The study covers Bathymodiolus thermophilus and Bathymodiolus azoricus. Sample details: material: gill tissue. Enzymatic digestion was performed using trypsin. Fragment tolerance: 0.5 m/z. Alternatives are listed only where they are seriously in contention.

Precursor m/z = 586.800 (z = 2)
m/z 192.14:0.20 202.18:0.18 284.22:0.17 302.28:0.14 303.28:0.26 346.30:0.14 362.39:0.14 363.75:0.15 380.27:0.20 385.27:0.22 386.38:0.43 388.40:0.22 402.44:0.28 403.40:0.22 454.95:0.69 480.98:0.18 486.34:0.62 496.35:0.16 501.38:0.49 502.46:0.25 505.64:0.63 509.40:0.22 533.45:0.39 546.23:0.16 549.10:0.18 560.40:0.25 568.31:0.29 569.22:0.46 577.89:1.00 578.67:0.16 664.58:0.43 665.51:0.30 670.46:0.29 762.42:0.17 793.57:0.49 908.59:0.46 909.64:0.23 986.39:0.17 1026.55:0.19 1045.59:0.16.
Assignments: y(2) = 303.28, y(3) = 402.44, y(4) = 501.38, y(5) = 664.58, y(6) = 793.57, y(7) = 908.59, y(7)^2 = 454.95, y(8)^2 = 505.64, b(3) = 380.27, b(4) = 509.40, b(8) = 1026.55, y(3)-NH3 = 385.27, b(3)-H2O = 362.39, precursor-H2O^2 = 577.89, y(7) isotope = 909.64
Possible sequences:
1. YTDEYVVRK (confident, 99%)
Modified residues: none; Elemental formula: C53H81N13O17; Theoretical neutral mass: 1171.5873 Da; Matched intensity: 49%; Bonds covered: 8 of 8; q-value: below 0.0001; Measured neutral mass: 1171.585 Da; Residues the ladder does not order: none